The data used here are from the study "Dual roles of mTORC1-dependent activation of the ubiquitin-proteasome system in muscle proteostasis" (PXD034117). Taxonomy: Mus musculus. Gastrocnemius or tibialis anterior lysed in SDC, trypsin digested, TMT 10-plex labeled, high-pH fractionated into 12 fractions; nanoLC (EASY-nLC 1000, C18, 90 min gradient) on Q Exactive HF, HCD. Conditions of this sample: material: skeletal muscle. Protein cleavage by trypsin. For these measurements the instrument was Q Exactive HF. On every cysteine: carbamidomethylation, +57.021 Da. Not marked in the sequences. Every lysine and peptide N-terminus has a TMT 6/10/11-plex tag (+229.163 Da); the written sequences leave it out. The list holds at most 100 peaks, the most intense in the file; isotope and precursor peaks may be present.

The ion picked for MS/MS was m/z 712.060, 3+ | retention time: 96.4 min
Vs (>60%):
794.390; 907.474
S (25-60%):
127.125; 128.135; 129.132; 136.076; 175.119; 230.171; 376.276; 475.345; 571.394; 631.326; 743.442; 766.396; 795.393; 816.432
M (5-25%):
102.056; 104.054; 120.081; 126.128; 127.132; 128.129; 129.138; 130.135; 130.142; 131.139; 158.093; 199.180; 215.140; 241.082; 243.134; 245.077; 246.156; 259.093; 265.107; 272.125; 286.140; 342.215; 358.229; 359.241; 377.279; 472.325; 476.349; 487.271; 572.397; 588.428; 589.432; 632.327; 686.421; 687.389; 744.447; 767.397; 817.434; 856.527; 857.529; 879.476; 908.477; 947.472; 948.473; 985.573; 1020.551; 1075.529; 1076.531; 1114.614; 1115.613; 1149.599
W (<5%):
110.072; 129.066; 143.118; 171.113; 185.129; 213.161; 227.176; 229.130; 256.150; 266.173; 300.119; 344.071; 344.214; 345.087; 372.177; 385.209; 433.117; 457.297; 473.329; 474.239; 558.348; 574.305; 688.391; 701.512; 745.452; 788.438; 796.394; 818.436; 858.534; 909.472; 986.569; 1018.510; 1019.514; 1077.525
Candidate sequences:
1. QESGYLIEEIGDVLLAR (99%)
Mods: only the fixed ones | Molecular formula: C92[13C]4H157N22[15N]O31 | Explained intensity: 77% | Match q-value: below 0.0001 | Protein match: Rho guanine nucleotide exchange factor 1 (Arhgef1, Q61210) | Taxon: Mus musculus | Neutral mass: 2133.158 Da
Fragment matches:
m/z 102.056: imm. E
m/z 126.128: reporter
m/z 127.125: reporter
m/z 127.132: reporter
m/z 128.129: reporter
m/z 128.135: reporter
m/z 129.132: reporter
m/z 129.138: reporter
m/z 130.135: reporter
m/z 130.142: reporter
m/z 131.139: reporter
m/z 136.076: imm. Y
m/z 143.118: int IG-CO
m/z 158.093: y1-NH3
m/z 171.113: int IG
m/z 175.119: y1
m/z 185.129: int LA
m/z 199.180: int LI-CO
m/z 213.161: int VL
m/z 215.140: int IE-CO
m/z 227.176: int LI
m/z 229.130: y2-NH3
m/z 230.171: whole tag
m/z 241.082: int EE-H2O
m/z 243.134: int IE
m/z 246.156: y2
m/z 259.093: int EE
m/z 272.125: int GDV
m/z 286.140: int IGD
m/z 342.215: y3-NH3
m/z 358.229: b1
m/z 359.241: y3
m/z 372.177: int IEE
m/z 385.209: int IGDV
m/z 472.325: y4
m/z 473.329: y4 isotope
m/z 487.271: b2
m/z 571.394: y5
m/z 572.397: y5 isotope
m/z 574.305: b3
m/z 631.326: b4
m/z 632.327: b4 isotope
m/z 686.421: y6
m/z 743.442: y7
m/z 744.447: y7 isotope
m/z 745.452: y7 2nd isotope
m/z 766.396: a5
m/z 767.397: a5 isotope
m/z 794.390: b5
m/z 795.393: b5 isotope
m/z 796.394: b5 2nd isotope
m/z 856.527: y8
m/z 857.529: y8 isotope
m/z 858.534: y8 2nd isotope
m/z 879.476: a6
m/z 907.474: b6
m/z 908.477: b6 isotope
m/z 909.472: b6 2nd isotope
m/z 985.573: y9
m/z 986.569: y9 isotope
m/z 1020.551: b7
m/z 1114.614: y10
m/z 1115.613: y10 isotope
m/z 1149.599: b8
Further peaks fit a co-eluting peptide: NLTEEMAGLDEIIVK (3+, m/z 711.74): y1 376.276, b2 457.297, y2 475.345, b3 558.348, y3 588.428, b4 687.389, y4 701.512, b5 816.432, b6 947.472, b7 1018.510, b8 1075.529